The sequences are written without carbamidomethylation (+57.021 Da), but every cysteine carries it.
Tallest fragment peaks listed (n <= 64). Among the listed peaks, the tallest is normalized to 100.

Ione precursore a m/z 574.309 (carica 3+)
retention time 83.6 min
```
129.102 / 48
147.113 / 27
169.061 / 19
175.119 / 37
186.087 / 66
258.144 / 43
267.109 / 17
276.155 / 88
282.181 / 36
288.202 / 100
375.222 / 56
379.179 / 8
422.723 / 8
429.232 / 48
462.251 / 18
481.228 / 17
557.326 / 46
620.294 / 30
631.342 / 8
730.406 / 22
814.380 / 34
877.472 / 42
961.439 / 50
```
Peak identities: 175.119 [y1], 267.109 [b2], 288.202 [y2], 422.723 [b7^2], 631.342 [y5], 730.406 [y6], 877.472 [y7]
Interpretation: HEVVHNKFVVEDLR
Est. probability: 90%
Modified residues: none
Chemical formula: C77H121N23O22
Intensity explained: 27%
Species: Pseudomonas putida

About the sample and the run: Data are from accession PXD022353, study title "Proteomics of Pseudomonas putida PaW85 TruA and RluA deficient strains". In terms of species, the sample is from Pseudomonas putida KT2440. Digestion: trypsin. Source instrument: LTQ Orbitrap XL.